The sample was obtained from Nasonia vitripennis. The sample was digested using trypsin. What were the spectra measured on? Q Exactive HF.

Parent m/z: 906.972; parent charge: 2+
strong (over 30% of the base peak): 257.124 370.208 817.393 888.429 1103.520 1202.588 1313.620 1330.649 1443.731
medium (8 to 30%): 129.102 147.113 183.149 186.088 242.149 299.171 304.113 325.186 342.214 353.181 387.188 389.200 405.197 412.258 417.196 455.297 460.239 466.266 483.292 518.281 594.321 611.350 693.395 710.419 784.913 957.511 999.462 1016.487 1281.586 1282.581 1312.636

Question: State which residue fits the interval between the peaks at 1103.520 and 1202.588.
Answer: The gap amounts to 99.068; the matching residue is valine (V) at residue mass 99.068.

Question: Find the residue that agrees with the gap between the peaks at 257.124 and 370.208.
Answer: Peak-to-peak difference 113.084; matches leucine or isoleucine (L/I), residue mass 113.084.

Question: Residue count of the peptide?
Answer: 17 amino acid residues.

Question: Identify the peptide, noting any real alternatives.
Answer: ANALIQVSQAPSDIEEK
Match probability: 98%
Next best: none

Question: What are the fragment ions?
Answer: 147.113 -> y1, 405.197 -> y3, 518.281 -> y4, 817.393 -> y7, 888.429 -> y8, 1016.487 -> y9, 1103.520 -> y10, 1202.588 -> y11, 1330.649 -> y12, 1443.731 -> y13, 186.088 -> b2, 257.124 -> b3, 370.208 -> b4, 483.292 -> b5, 611.350 -> b6, 710.419 -> b7, 129.102 -> y1-H2O, 387.188 -> y3-H2O, 999.462 -> y9-NH3, 1312.636 -> y12-H2O, 1313.620 -> y12-NH3, 353.181 -> b4-NH3, 466.266 -> b5-NH3, 594.321 -> b6-NH3, 693.395 -> b7-NH3, 342.214 -> a4, 455.297 -> a5, 242.149 -> internal IQ, 299.171 -> internal NAL, 412.258 -> internal NALI

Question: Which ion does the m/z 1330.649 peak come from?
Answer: Ion y12 is the peak at m/z 1330.649: the last 12 residues (QVSQAPSDIEEK), charge 1+.

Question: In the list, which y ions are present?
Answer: y1, y3, y4, y7, y8, y9, y10, y11, y12 and y13.

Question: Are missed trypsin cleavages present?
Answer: Missed sites: 0.